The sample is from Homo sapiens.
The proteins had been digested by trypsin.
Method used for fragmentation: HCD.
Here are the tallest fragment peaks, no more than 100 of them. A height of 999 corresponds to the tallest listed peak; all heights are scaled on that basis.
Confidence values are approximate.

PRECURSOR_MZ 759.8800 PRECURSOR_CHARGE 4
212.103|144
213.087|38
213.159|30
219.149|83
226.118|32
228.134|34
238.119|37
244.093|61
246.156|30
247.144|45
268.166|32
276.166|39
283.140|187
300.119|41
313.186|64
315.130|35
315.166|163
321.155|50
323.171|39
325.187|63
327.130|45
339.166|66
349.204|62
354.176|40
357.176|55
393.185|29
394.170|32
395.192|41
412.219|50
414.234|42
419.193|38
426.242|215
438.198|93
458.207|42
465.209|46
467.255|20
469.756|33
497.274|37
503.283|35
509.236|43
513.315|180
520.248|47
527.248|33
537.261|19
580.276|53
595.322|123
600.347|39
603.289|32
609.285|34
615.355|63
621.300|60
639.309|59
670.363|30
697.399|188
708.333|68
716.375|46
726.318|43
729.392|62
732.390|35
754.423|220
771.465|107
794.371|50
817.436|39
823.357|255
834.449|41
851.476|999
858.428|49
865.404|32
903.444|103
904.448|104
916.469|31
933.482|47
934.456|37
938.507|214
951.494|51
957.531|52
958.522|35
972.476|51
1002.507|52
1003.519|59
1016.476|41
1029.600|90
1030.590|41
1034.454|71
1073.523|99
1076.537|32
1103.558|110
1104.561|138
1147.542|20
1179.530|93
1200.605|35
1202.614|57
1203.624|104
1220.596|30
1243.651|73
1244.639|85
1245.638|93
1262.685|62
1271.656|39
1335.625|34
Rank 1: ALQPGQPGTTPPQDAAQ(+0.98)DPNLSPGPSPAVAR - 40% or ALQPGQPGTTPPQ(+0.98)DAAQDPNLSPGPSPAVAR - 30% or ALQPGQPGTTPPQDAAQDPNLSPGPSPAVAR isolated at M+1 - 10% or none of these - 20%
Source protein: 11-beta-hydroxysteroid dehydrogenase type 2 (HSD11B2, P80365)
Organism: Homo sapiens
Measured neutral mass: 3035.491 Da
Assigned peaks, taking the likeliest candidate: y_2 at 246.156, internal-PAV at 268.166, internal-QPG at 283.140, b_3 at 313.186, internal-QDA at 315.130, internal-NLS at 315.166, internal-PPQ at 323.171, internal-PNL at 325.187, internal-DPN at 327.130, internal-SPGP at 339.166, y_7²⁺ at 349.204, internal-PGTT at 357.176, internal-PNLS at 412.219, y_9²⁺ at 426.242, internal-PPQD at 438.198, y_10²⁺ at 469.756, internal-PPQDA at 509.236, y_5 at 513.315, internal-PPQDAA at 580.276, b_6 at 595.322, y_6 at 600.347, y_7 at 697.399, y_8 at 754.423, y_9-NH3 at 834.449, y_9 at 851.476, b_10-H2O at 933.482, b_10-NH3 at 934.456, y_10 at 938.507, b_10 at 951.494, y_13 at 1262.685